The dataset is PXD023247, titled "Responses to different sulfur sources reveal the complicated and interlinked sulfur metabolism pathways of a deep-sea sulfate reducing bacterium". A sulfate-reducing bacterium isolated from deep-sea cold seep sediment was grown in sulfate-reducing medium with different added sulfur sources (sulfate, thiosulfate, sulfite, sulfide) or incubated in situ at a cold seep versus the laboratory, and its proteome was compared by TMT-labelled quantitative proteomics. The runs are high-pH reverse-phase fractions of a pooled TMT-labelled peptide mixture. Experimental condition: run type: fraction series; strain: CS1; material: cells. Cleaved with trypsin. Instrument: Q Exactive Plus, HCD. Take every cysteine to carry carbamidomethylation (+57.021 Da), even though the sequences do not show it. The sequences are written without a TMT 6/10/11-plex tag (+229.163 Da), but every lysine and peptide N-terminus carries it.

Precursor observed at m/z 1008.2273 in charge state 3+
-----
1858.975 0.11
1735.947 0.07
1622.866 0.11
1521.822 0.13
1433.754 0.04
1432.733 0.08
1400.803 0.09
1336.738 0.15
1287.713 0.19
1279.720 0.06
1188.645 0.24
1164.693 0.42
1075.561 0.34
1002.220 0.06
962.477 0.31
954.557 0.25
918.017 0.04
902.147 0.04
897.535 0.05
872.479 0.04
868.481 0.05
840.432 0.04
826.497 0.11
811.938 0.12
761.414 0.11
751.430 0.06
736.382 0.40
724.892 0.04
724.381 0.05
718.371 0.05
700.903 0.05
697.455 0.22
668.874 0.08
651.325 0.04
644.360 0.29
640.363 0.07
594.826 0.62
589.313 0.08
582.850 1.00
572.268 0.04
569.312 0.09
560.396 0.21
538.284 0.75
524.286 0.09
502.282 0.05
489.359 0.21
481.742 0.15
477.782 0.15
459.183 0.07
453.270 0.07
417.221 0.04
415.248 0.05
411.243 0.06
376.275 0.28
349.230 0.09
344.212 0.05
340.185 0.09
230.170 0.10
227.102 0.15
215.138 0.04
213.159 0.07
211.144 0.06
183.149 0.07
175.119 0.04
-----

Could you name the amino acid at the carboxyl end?
Residue: lysine (K).

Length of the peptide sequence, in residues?
It contains 25 residues.

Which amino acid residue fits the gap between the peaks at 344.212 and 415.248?
The two peaks differ by 71.036; this matches alanine (A), residue mass 71.037.

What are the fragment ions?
{"internal PI-28": 183.149, "internal PI": 211.144, "internal IV": 213.159, "internal LT": 215.138, "internal PE": 227.102, "intact tag": 230.170, "internal PEI": 340.185, "b1": 344.212, "y4^2+": 349.230, "y1": 376.275, "b2": 415.248, "internal PEII": 453.270, "y7^2+": 477.782, "y2": 489.359, "b3": 502.282, "y3": 560.396, "y9^2+": 582.850, "b4": 589.313, "y10^2+": 640.363, "y11^2+": 668.874, "y4": 697.455, "b5-18": 718.371, "b5": 736.382, "y13^2+": 761.414, "y14^2+": 811.938, "y5": 826.497, "y15^2+": 868.481, "y6": 897.535, "y16^2+": 918.017, "y7": 954.557, "b7": 962.477, "precursor-18^3+": 1002.220, "b8": 1075.561, "y9": 1164.693, "b9": 1188.645, "y10": 1279.720, "b10": 1287.713, "y11": 1336.738, "b11": 1400.803, "y13": 1521.822, "y14": 1622.866, "y15": 1735.947, "b16": 1858.975}

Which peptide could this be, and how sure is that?
#1 NASSFPEIIVLTGQGDPIGAEHALK - 0.99